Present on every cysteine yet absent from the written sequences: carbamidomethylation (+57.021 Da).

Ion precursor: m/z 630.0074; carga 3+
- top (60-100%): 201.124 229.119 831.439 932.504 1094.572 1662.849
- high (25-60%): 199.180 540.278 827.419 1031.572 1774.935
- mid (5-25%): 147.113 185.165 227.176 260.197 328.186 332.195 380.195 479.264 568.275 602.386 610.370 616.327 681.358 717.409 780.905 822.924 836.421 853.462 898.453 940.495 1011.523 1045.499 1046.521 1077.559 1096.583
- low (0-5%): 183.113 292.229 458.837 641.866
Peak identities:
y10 1094.572
y15^2 831.439
a2 199.180
y7 827.419
y16 1774.935
y5 616.327
b2 227.176
y8 898.453
y10-NH3 1077.559
y14^2 780.905
y3 332.195
y1 147.113
y4 479.264
y15-NH3^2 822.924
internal ELH 380.195
Peptide call: ILTSELHPVAPNHFGQK - 0.99
Mods: none
Precursor error: +0.0 ppm
Protein match: Uracil phosphoribosyltransferase homolog (LOC113502388, A0A7E5WH92)
Protein's organism: Trichoplusia ni

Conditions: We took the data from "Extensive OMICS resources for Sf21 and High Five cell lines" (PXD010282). Species listed for the study: Spodoptera frugiperda and Trichoplusia ni. Sample details: strain: High Five; material: cells; extract: tryptic peptides, high pH reversed-phase prefractionated; method: MaxQuant Andromeda peak list, HCD FTMS. The protease here was trypsin. The software merged each recognised isotope cluster into one peak at charge 1.